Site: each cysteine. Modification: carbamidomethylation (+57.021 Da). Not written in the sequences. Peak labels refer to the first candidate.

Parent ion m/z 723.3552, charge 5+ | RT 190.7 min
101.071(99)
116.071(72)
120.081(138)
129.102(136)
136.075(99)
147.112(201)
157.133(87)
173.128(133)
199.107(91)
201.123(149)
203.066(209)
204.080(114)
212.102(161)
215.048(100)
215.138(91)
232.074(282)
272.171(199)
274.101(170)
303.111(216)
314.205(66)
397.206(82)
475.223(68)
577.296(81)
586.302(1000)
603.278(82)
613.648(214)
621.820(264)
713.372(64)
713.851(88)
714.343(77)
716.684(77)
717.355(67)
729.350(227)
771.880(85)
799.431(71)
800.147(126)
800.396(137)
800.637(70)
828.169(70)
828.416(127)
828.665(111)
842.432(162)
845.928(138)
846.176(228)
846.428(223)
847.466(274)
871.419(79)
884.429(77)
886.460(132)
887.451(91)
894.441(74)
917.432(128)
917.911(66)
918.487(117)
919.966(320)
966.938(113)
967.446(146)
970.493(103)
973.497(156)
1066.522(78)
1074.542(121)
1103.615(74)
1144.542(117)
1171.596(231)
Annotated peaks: 919.966: y17 2+ | 232.074: b2 | 303.111: b3 | 613.648: y17 3+ | 147.112: y1 | 129.102: y1-H2O | 917.432: y8-H2O | 204.080: a2 | 603.278: y5-NH3
Putative IDs:
  ACALSIEESCRPGDKVPPIKPNAGEESVMNLDK via the M+1 peak, probability 0.60

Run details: Source species: Homo sapiens. Recorded for this sample: material: primary fallopian tube epithelial cells. Digestion was done with trypsin. The spectra were recorded with HCD fragmentation.